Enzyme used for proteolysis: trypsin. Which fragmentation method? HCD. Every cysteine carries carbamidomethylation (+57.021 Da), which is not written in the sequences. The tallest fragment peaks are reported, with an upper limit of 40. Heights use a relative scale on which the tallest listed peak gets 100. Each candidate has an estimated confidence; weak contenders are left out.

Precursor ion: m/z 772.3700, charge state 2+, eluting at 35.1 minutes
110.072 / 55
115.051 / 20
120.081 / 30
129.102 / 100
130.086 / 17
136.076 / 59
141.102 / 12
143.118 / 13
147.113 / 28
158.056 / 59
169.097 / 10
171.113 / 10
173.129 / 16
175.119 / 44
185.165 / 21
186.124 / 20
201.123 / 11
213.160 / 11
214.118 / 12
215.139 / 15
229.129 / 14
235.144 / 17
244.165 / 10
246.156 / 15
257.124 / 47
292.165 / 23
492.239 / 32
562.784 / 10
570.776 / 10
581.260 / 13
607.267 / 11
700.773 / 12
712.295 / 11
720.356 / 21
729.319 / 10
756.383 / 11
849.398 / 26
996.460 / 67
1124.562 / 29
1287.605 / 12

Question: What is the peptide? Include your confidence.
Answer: (+43.01)-NVYKFELDTSER
Assignment confidence: 99%
Lower-ranked matches: none

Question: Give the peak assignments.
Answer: y8 at 996.460, imm(Y) at 136.076, b1 at 158.056, b2 at 257.124, y1 at 175.119, y4 at 492.239, imm(F) at 120.081, y9 at 1124.562, y7 at 849.398, internal YK at 292.165, y6 at 720.356, a2 at 229.129, y10 at 1287.605, y5 at 607.267, y9(2+) at 562.784

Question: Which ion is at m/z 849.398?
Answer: Identity of m/z 849.398: y7 - the last 7 residues (ELDTSER), charge 1+.